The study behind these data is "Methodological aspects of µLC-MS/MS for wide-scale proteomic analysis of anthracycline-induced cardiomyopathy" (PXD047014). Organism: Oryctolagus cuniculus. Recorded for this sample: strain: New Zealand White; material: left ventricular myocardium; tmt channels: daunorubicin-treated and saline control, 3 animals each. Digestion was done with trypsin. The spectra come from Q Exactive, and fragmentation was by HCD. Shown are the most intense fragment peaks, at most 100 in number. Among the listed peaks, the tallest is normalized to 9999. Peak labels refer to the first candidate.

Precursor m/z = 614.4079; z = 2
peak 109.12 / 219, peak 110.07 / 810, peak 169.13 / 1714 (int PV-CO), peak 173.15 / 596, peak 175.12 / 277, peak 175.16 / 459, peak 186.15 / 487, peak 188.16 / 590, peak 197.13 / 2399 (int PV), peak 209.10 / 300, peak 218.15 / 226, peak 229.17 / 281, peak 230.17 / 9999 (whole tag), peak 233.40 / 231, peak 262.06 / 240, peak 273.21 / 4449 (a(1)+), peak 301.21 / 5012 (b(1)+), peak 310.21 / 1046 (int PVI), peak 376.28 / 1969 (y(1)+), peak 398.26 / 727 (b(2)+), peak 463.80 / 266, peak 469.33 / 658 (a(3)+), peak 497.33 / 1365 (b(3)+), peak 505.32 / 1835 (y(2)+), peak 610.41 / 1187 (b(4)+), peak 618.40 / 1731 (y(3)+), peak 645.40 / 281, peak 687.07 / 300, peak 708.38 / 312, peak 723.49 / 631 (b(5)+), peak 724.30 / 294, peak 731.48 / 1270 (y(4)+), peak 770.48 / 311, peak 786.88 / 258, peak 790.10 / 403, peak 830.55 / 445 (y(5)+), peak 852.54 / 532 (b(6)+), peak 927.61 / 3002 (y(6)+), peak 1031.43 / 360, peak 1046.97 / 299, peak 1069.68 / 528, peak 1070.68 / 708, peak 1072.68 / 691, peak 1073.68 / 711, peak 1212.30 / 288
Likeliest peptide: (+229.16)-APVILEK(+229.16)
Chance of being right: 0.99
Modified residues: a TMT 6/10/11-plex tag on the N-terminus and a TMT 6/10/11-plex tag on K7 | Molecular formula: C52[13C]8H104N10[15N]2O14 | Calculated mass: 1226.8004 Da | Precursor mass error: +0.7 ppm | Share of listed intensity explained: 79% | From protein: Myopalladin (MYPN, G1SY79) | Species: Oryctolagus cuniculus | Neutral mass: 1226.801 Da